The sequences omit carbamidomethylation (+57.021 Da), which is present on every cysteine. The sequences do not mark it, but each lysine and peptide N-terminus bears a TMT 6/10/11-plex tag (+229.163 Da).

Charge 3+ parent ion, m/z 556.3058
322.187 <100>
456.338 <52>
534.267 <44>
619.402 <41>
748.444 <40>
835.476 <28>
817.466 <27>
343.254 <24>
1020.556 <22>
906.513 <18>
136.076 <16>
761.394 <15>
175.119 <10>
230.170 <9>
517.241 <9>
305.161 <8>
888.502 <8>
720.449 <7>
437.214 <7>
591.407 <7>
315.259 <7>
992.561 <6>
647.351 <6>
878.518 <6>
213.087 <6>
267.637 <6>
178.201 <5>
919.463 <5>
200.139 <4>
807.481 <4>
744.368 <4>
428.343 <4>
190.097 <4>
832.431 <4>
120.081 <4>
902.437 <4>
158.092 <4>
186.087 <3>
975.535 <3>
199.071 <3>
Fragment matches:
175.119,y1
322.187,y2
437.214,y3
534.267,y4
267.637,y4^2
647.351,y5
761.394,y6
832.431,y7
919.463,y8
343.254,b1
456.338,b2
619.402,b3
748.444,b4
835.476,b5
906.513,b6
1020.556,b7
158.092,y1-NH3
305.161,y2-NH3
517.241,y4-NH3
744.368,y6-NH3
902.437,y8-NH3
817.466,b5-H2O
888.502,b6-H2O
315.259,a1
428.343,a2
591.407,a3
720.449,a4
807.481,a5
878.518,a6
992.561,a7
186.087,internal AN
213.087,internal PD
120.081,imm(F)
136.076,imm(Y)
230.170,cleaved tag
Best match: LLYESANIPDFR
Conf.: 99%
PTMs: only the fixed ones
Monoisotopic mass: 1665.8929 Da
Mass error: +1.6 ppm
Backbone bonds with an ion: 11 of 11
Measured neutral mass: 1665.896 Da

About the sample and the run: Derived from Mus musculus. Sample conditions: run type: fraction series; material: liver; genotype: Hlcs floxed; time: 24 h fasted; tmt mix: eGFP-injected control and iCre-injected Hlcs liver knockout; fraction: 6. enzyme=trypsin. Instrument used: Orbitrap Fusion Lumos. Fragmentation used: HCD.